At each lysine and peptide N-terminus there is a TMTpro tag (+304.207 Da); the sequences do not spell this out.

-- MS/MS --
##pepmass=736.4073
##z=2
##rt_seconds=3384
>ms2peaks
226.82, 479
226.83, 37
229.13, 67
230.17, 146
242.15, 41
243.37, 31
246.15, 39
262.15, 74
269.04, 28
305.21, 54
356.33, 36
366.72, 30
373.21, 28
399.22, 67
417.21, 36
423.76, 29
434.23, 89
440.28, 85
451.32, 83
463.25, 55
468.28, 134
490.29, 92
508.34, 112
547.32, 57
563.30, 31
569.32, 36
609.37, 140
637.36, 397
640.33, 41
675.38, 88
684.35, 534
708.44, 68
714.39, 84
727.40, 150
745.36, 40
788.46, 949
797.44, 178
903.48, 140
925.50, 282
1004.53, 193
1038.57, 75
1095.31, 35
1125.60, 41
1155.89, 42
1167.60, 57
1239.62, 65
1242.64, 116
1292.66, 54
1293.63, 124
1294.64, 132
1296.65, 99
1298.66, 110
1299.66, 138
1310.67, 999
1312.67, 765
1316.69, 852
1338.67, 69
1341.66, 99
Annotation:
246.15  y(2) +AR
434.23  y(4) +ST
547.32  y(5) +L
675.38  y(6) +Q
788.46  y(7) +I
903.48  y(8) +D
1004.53  y(9) +T
468.28  b(1) +Y
569.32  b(2) +T
684.35  b(3) +D
797.44  b(4) +I
925.50  b(5) +Q
1038.57  b(6) +L
1125.60  b(7) +S
229.13  y(2)-NH3
417.21  y(4)-NH3
440.28  a(1)
727.40  precursor-H2O++
305.21  intact tag
Ranking:
1) YTDIQLSTAR | very strong
Mods: only the fixed ones; Molecular formula: C58[13C]7H107N15[15N]2O21; Calculated monoisotopic mass: 1470.8003 Da; Precursor error: -0.2 ppm; Intensity explained: 35%; Bond coverage: 8 of 9; From protein: CUB domain-containing protein (Bd1247, Q6MNK4); Organism: Bdellovibrio bacteriovorus; Measured neutral mass: 1470.800 Da

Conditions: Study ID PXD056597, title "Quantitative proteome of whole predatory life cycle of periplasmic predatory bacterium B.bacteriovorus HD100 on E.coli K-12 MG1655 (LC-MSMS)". The sample was prepared from Bdellovibrio bacteriovorus HD100. Recorded for this sample: strain: HD100 and K-12 MG1655; material: cell pellet; genotype: wild type; medium: Ca/HEPES buffer. Protease: trypsin. Mass spectrometer: Orbitrap Fusion Lumos.